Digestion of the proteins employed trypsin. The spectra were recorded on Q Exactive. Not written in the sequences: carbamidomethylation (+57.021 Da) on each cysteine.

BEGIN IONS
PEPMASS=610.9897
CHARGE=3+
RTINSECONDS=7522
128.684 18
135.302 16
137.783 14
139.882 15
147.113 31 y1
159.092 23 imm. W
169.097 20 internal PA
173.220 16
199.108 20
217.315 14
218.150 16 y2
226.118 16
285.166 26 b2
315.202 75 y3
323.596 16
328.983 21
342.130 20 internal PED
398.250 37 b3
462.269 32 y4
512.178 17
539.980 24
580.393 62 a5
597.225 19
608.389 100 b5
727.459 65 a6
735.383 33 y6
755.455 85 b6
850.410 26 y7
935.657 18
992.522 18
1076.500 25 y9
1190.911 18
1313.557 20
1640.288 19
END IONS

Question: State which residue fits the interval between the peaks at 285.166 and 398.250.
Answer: Between the peaks lies a gap of 113.084, matching leucine or isoleucine (L/I), for which the residue mass is 113.084.

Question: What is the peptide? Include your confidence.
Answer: QRLPLFPEDSWFPAK
Confidence in the match: 99%

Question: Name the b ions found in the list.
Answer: b2, b3, b5 and b6.

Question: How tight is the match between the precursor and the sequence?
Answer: theoretical_mz=610.9894; error=+0.4 ppm.

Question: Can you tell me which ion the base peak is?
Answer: m/z 608.389 represents b5, namely the first 5 residues (QRLPL), charge 1+.

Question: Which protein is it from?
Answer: Arachidonate 12-lipoxygenase, 12R-type-like (LOC115592157, A0A671WZH0), residues 74 to 88.